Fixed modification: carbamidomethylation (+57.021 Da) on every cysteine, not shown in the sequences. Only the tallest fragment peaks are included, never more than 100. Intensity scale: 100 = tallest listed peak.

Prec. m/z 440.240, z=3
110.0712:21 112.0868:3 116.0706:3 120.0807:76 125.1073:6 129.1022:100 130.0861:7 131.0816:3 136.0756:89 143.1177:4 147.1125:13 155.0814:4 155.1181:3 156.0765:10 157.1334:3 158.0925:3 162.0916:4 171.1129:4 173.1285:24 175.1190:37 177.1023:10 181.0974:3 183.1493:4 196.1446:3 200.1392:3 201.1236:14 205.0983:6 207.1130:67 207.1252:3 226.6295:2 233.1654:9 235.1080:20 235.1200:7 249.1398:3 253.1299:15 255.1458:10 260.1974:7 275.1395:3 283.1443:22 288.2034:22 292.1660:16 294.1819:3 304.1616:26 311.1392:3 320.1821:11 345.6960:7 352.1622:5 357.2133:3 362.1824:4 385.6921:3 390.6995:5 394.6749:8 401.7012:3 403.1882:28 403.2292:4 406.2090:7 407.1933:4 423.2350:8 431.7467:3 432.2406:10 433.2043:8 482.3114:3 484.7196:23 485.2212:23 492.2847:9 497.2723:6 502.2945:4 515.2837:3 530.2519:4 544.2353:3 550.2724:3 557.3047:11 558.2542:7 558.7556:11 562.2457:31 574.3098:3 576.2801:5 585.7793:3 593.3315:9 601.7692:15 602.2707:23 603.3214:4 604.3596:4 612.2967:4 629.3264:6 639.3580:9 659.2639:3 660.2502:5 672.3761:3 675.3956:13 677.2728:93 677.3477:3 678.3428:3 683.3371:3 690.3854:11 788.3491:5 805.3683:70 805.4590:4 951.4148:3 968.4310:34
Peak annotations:
ion	m/z
y1	147.11
y2	260.20
y4	492.28
y5	593.33
y6	690.39
y6 2+	345.70
b3	357.21
b5	515.28
b6	629.33
y1-H2O	129.10
y1-NH3	130.09
y6-H2O	672.38
b5-H2O	497.27
b5-H2O 2+	249.14
b6-NH3	612.30
Sequence: KVEGTNPTTMLK (0.90)
PTMs: none; Formula: C56H99N15O19S; Theoretical neutral mass: 1317.6962 Da; Matched intensity: 15%; Cleavages seen: 7 of 11; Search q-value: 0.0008; Stretches of unproven order: K1-E3, G4-T5, T9-M10
Probable second peptide in the scan: LSFYKDEEER, charge 3, m/z 439.21; its peaks: y1 175.12, b2 201.12, y2 304.16, y3 433.20, y4 562.25, y5 677.27, y6 805.37, y7 968.43

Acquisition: enzyme=trypsin. Spectra from Orbitrap Exploris 480, fragmentation method HCD.